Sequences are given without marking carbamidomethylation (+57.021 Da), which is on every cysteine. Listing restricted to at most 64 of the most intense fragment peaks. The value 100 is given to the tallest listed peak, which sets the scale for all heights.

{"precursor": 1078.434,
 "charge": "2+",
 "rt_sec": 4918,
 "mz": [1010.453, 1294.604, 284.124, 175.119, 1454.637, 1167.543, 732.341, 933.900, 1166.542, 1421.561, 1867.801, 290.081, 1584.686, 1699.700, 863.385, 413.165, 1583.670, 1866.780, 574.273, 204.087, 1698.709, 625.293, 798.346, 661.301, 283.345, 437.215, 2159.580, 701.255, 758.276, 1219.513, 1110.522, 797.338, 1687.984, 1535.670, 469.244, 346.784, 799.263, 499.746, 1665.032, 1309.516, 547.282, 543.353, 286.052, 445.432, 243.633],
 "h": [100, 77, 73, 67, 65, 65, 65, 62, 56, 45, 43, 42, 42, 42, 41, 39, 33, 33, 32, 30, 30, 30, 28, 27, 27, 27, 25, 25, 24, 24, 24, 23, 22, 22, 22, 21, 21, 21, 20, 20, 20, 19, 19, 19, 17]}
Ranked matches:
1. ECPADECGAGVFMASHFDR: very strong
Modifications: only the fixed ones; Intensity explained: 63%; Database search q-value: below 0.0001; Taxon: Dicentrarchus labrax; Neutral mass: 2154.853 Da; Order not fixed by the main ion series: E1-C2, P3-A4, G8-A9, G10-V11, F17-D18
Peak annotations: 175.119 y1, 284.124 internal PAD, 290.081 b2, 413.165 internal PADE, 437.215 y3, 574.273 y4, 661.301 y5, 732.341 y6, 863.385 y7, 933.900 y17++, 1010.453 y8, 1166.542 y10, 1167.543 y10 M+1, 1294.604 y12, 1454.637 y13, 1583.670 y14, 1584.686 y14 M+1, 1698.709 y15, 1699.700 y15 M+1, 1866.780 y17

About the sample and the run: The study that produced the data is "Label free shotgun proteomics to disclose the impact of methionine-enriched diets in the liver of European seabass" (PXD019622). The sample under study is from Dicentrarchus labrax. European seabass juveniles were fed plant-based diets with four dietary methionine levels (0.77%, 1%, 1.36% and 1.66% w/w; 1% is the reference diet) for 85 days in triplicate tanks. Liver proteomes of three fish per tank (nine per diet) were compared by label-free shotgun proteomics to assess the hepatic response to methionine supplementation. Conditions of this sample: material: liver; time: 85 days of feeding. Digestion: trypsin. Instrument: Q Exactive.